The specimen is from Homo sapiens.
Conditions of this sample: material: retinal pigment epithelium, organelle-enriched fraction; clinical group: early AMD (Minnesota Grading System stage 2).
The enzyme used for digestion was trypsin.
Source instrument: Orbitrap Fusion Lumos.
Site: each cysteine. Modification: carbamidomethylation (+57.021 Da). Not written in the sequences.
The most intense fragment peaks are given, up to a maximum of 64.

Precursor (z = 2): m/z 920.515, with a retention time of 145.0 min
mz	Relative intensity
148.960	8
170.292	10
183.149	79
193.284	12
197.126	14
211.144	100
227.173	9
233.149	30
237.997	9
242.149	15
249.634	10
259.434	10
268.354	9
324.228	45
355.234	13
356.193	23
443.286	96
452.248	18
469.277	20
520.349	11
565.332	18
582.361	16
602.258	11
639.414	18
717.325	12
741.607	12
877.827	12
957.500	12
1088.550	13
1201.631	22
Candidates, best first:
* GAILNISSGSGMLPVPLLT - secure, 99%
Mods: none
Elemental formula: C82H142N20O25S
Share of listed intensity explained: 78%
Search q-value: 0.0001
Protein match: Very-long-chain 3-oxoacyl-CoA reductase (HSD17B12, Q53GQ0)
Location: 182-200
Protein's organism: Homo sapiens
Neutral mass: 1839.015 Da
Peptide ends: one end was not made by the enzyme
Stretches of unproven order: G1-I3, S7-G11, P14-V15, P16-L17, L18-T19
Assigned peaks: internal LP-28 at 183.149 | internal PV at 197.126 | internal LP at 211.144 | y2 at 233.149 | b3 at 242.149 | internal PLL at 324.228 | b4 at 355.234 | y4 at 443.286 | b5-17 at 452.248 | b5 at 469.277 | internal PVPLL at 520.349 | b6-17 at 565.332 | b6 at 582.361 | y6 at 639.414 | b11 at 957.500 | b12 at 1088.550 | b13 at 1201.631